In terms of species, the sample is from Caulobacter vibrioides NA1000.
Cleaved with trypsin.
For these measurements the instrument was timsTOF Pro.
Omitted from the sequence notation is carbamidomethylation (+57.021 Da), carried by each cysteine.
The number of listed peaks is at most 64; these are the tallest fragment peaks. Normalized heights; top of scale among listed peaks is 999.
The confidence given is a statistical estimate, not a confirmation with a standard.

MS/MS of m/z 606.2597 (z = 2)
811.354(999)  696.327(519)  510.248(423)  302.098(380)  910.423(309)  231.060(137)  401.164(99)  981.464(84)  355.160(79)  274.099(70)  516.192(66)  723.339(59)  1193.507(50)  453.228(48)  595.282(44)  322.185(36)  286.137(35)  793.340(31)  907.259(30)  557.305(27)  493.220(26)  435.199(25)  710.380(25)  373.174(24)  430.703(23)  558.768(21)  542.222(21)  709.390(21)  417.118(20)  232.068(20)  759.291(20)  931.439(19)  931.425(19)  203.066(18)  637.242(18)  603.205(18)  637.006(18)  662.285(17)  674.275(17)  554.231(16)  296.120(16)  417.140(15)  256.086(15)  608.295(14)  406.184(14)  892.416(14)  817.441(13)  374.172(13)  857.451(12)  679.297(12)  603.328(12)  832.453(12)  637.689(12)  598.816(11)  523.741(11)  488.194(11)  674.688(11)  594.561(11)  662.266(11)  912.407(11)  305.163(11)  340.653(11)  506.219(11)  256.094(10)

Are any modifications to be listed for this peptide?
No modifications to list.

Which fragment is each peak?
322.185 y2 +FR | 453.228 y3 +M | 510.248 y4 +G | 696.327 y5 +W | 811.354 y6 +D | 406.184 y6^2+ | 910.423 y7 +V | 981.464 y8 +A | 231.060 b2 +DD | 302.098 b3 +A | 401.164 b4 +V | 516.192 b5 +D | 759.291 b7 +WG | 305.163 y2-NH3 | 493.220 y4-NH3 | 679.297 y5-NH3 | 793.340 y6-H2O | 892.416 y7-H2O | 203.066 a2 | 274.099 a3 | 373.174 a4 | 488.194 a5 | 286.137 internal DAV

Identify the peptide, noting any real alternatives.
DDAVDWGMFR (confident, 99%)

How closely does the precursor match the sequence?
Against the calculated m/z of 606.2611, the error is -2.4 ppm.